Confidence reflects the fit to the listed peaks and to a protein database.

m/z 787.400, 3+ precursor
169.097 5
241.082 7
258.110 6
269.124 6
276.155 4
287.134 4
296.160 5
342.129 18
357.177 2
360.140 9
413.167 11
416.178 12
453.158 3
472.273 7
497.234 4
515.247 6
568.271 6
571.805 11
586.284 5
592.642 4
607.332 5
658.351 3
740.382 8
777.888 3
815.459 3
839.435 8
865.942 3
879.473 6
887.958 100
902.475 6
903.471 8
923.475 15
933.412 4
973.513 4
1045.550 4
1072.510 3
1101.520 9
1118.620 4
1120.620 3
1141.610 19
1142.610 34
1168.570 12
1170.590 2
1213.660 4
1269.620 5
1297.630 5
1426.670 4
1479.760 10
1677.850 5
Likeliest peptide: GTQEVAPPTPLTPTSHTANTSPR, fairly confident
Molecular formula: C100H162N30O36
Theoretical neutral mass: 2359.1768 Da
Intensity explained: 52%
Backbone bonds with an ion: 8 of 22
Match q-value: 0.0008
Taxon: Mus musculus
Measured neutral mass: 2359.178 Da
Stretches of unproven order: G1-Q3, P8-T9, P10-L11, P13-R23
Peak assignments: y_17(2+) (887.958), y_18(2+) (923.475), b_4 (416.178), y_11 (1168.570), y_14 (1479.760), y_14(2+) (740.382), y_16(2+) (839.435), int QE (258.110), b_3-18 (269.124), b_5 (515.247), b_6-18 (568.271), int AP (169.097), int PPT (296.160), b_6 (586.284), y_12 (1269.620), y_16 (1677.850), b_3 (287.134), b_5-18 (497.234), int QEV (357.177)

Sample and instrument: Organism(s): Mus musculus. Conditions of this sample: material: brain. The proteins were cleaved with trypsin. The peptides were measured on Q Exactive.